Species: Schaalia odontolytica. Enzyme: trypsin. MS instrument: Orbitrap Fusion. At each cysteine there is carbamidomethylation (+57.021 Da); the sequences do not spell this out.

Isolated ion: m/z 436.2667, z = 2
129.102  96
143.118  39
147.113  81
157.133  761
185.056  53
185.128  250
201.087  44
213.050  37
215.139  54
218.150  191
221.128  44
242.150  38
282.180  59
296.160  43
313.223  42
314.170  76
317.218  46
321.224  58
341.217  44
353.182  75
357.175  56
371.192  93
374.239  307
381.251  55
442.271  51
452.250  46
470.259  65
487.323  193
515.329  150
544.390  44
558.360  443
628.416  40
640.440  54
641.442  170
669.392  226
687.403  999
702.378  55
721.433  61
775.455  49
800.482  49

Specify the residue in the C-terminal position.
K (lysine).

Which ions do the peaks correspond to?
147.113 is y1 | 218.150 is y2 | 317.218 is y3 | 374.239 is y4 | 487.323 is y5 | 558.360 is y6 | 687.403 is y7 | 800.482 is y8 | 185.128 is b2 | 314.170 is b3 | 129.102 is y1-H2O | 669.392 is y7-H2O | 296.160 is b3-H2O | 157.133 is a2 | 201.087 is internal-EA | 242.150 is internal-AIG | 341.217 is internal-AIGV | 371.192 is internal-EAIG

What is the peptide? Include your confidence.
ALEAIGVAK
Certainty: 0.99

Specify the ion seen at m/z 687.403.
Assignment for m/z 687.403: y7, i.e. the last 7 residues (EAIGVAK), charge 1+.

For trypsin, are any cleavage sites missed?
No missed cleavages.

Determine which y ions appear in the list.
y1, y2, y3, y4, y5, y6, y7 and y8.

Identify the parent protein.
Glutamate--tRNA ligase (gltX, A0A0V8RT08), residues 235 to 243.